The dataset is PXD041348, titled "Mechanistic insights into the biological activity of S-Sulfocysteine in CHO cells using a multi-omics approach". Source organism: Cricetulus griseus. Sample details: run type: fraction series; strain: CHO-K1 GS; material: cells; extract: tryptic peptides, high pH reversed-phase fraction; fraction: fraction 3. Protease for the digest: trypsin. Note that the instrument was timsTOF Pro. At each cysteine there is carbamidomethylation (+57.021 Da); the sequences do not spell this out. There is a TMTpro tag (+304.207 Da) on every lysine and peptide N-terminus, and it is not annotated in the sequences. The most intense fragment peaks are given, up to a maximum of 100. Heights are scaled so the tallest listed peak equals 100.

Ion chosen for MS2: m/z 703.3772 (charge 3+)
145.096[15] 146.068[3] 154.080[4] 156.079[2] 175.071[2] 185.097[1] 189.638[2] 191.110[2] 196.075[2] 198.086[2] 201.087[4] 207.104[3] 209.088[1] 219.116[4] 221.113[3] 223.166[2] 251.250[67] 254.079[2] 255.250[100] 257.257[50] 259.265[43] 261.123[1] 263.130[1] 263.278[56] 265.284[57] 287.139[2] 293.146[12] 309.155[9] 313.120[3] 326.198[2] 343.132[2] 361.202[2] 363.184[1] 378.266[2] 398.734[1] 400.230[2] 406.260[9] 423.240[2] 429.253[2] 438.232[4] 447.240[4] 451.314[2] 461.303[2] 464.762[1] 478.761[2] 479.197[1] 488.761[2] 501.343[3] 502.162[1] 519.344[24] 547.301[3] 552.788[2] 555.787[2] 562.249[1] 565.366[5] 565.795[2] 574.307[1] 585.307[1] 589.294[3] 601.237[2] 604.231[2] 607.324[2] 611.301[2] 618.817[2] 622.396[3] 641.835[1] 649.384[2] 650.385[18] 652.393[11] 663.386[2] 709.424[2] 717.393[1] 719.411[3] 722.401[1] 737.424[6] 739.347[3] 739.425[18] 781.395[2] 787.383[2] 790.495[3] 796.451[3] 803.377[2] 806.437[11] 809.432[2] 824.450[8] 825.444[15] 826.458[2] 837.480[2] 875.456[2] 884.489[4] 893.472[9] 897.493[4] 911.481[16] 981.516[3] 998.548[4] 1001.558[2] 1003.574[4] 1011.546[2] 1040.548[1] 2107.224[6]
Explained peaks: {"y(1)": 451.314, "y(2)": 565.366, "y(3)": 652.393, "y(4)": 739.425, "y(5)": 826.458, "y(6)": 897.493, "y(7)": 998.548, "b(1)": 406.260, "b(2)": 519.344, "b(3)": 650.385, "b(4)": 737.424, "b(5)": 824.450, "b(6)": 911.481, "y(4)-17": 722.401, "y(5)-17": 809.432, "y(7)-17": 981.516, "b(4)-18": 719.411, "b(5)-18": 806.437, "b(6)-18": 893.472, "a(1)": 378.266, "a(3)": 622.396, "a(4)": 709.424, "a(5)": 796.451}
Leading candidate: TLMSSSQATASSSNK (confidence 99%)
Formula: C74[13C]14H152N20[15N]4O32S
Mass error: +1.0 ppm
Share of listed intensity explained: 23%
Bonds covered: 13 of 14
Source protein: Proteasome adapter and scaffold protein ECM29 (Ecpas, A0A9J7JAL6)
Species: Cricetulus griseus
Neutral mass: 2107.110 Da
Order not shown by the fragments: Q7-A8